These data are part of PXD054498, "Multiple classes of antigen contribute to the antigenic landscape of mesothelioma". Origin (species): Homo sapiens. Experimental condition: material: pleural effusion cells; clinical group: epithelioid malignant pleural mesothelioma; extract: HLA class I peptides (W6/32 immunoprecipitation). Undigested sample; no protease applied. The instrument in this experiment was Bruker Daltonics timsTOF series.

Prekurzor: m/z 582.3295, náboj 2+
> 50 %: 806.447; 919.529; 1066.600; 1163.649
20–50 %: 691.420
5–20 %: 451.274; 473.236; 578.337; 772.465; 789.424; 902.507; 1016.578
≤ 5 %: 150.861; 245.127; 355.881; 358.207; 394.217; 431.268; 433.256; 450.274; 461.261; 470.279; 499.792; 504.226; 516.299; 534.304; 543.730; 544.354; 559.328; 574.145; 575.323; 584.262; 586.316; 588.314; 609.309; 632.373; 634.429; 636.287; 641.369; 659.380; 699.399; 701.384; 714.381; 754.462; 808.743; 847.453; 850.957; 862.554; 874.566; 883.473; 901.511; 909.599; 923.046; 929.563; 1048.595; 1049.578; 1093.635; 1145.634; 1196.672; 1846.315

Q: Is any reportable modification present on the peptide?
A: Modifications to report: none.

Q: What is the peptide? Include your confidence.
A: PFLDIQKRF
Reliability: 0.99
Not ruled out: -

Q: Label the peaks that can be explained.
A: 1163.65 (p) | 919.53 (y7) | 1066.60 (y8) | 806.45 (y6) | 691.42 (y5) | 578.34 (y4) | 473.24 (b4) | 902.51 (y7-NH3) | 789.42 (y6-NH3) | 1049.58 (y8-NH3) | 358.21 (b3) | 433.26 (y3-NH3) | 245.13 (b2) | 499.79 (b8++) | 901.51 (y7-H2O) | 1048.60 (y8-H2O) | 450.27 (y3) | 586.32 (b5) | 714.38 (b6)

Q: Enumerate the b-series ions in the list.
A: b2, b3, b4, b5, b6 and b8.

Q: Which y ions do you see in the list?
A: y3, y4, y5, y6, y7 and y8.